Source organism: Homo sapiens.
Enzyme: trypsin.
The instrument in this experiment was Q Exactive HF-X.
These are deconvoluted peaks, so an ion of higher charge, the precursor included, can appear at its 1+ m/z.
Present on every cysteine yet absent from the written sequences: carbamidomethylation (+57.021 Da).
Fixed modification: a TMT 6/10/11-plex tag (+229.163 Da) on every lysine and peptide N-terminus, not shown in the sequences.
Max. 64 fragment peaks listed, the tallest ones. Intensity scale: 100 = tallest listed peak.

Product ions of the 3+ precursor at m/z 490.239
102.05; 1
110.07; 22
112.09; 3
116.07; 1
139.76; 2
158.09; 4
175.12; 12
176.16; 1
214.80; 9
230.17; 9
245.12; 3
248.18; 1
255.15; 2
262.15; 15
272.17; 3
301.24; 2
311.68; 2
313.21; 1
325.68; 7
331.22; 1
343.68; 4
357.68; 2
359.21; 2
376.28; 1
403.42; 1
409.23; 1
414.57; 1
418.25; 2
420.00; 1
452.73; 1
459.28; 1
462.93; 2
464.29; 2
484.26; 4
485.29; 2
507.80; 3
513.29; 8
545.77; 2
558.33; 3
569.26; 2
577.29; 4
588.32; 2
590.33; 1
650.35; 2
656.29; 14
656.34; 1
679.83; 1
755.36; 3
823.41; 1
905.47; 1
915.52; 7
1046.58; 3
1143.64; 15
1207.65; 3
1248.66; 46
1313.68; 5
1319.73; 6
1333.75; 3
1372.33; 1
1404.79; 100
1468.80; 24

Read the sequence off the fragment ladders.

The precursor sits at m/z 490.239 with charge 3+, so the neutral mass is 1467.695 Da.

y fragments, read from the C-terminus, starting with one water and one proton (19.018):
y1 175.12: +156.10 = R
y2 272.17: +97.05 = P
y3 409.23: +137.06 = H
y4 569.26: +160.03 = C(+57.02)
y5 656.29: +87.03 = S
y6 755.36: +99.07 = V
Delta (MH+ - last y): 713.34 = residues not identified by this step

The steps fix (713.34 Da)VSCHPR, where a mass stands for residues that they leave open.

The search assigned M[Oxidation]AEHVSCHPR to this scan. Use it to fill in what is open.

713.34 Da is [TMT6plex]-M[Oxidation]AEH, whose residues add up to 713.337.
The peptide's calculated mass is 1467.691 Da.

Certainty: very high, 99%
Explained peaks:
102.05	imm(E)
110.07	imm(H)
112.09	imm(R-NH3)
158.09	y1-NH3
175.12	y1
230.17	whole tag
255.15	y2-NH3
272.17	y2
357.68	b4^2
409.23	y3
513.29	b3-CH4SO
569.26	y4
577.29	b3
650.35	b4-CH4SO
656.29	y5
755.36	y6